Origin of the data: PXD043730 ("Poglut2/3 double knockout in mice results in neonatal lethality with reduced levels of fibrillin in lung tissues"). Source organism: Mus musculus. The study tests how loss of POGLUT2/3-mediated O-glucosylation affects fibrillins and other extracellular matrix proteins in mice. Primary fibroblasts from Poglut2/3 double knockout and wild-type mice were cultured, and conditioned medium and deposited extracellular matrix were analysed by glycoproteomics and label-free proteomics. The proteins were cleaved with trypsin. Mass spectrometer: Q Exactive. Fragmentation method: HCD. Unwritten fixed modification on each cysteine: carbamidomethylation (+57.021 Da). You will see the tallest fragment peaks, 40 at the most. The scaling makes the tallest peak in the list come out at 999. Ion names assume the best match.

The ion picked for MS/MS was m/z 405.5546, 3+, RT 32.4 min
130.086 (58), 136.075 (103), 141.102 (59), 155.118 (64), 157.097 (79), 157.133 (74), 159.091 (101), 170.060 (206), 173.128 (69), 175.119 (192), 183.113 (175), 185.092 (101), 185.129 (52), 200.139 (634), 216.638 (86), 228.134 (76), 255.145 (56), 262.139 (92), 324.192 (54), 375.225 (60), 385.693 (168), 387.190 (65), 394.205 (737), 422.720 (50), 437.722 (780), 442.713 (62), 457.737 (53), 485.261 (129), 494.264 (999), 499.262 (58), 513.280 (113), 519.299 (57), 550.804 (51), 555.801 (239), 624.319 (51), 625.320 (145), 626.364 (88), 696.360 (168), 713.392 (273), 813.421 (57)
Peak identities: 157.097 (internal SP-CO) | 175.119 (y1) | 185.092 (internal SP) | 200.139 (a2) | 216.638 (y3^2+) | 228.134 (b2) | 324.192 (b3-NH3) | 385.693 (y6-NH3^2+) | 394.205 (y6^2+) | 437.722 (y7^2+) | 485.261 (y8-H2O^2+) | 494.264 (y8^2+) | 550.804 (y9^2+)
Rank 1: NLLSPEETRR [very high, 99%]
Molecular formula: C50H87N17O18
Bonds covered: 6 of 9
Taxon: Mus musculus